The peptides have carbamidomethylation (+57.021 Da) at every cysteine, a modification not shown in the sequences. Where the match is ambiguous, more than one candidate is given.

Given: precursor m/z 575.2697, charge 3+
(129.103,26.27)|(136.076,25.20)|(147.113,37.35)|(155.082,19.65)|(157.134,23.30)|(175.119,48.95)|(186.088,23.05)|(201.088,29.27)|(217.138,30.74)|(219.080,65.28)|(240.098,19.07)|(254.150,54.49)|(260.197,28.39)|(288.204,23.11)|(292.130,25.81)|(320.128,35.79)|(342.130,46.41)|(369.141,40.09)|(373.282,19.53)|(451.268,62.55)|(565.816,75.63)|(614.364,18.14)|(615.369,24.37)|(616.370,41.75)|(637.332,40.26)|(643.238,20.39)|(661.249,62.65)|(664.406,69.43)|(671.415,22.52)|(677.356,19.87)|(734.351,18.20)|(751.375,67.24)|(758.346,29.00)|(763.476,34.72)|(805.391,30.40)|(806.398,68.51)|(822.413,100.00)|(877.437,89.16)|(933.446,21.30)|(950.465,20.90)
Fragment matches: y1 (175.12); y2 (288.20); y3 (451.27); y5 (637.33); y6 (751.38); y7 (822.41); y8 (950.47); b2 (219.08); b3 (320.13); b6 (661.25); y6-NH3 (734.35); y7-NH3 (805.39); y8-NH3 (933.45); b2-CH4SO (155.08); b6-H2O (643.24); a3 (292.13); int(AN) (186.09); int(PED) (342.13); immonium Y (136.08)
Peptide call: M(+15.99)ATPEDLQANADYIR
Est. probability: 99%
PTMs: oxidation on M1
Protein's organism: Sordaria macrospora
Observed mass: 1722.787 Da
Residues whose order the peaks leave open: M1-A2, P4-D6, A11-D12

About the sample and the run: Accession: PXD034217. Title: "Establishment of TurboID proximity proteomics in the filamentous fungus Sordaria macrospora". The material is from Sordaria macrospora. The sample: material: mycelium; medium: Sordaria Westergaard's medium with 50 nM biotin and 40 mg/L arginine; time: 4 days growth; treatment: biotin boost 10 µM, 30 min; extract: biotin affinity purification (Strep-Tactin). Digestion protease: trypsin. Tandem mass spectra were obtained on Q Exactive HF. Where isotope peaks gave a fragment's charge, it was converted to its singly charged m/z.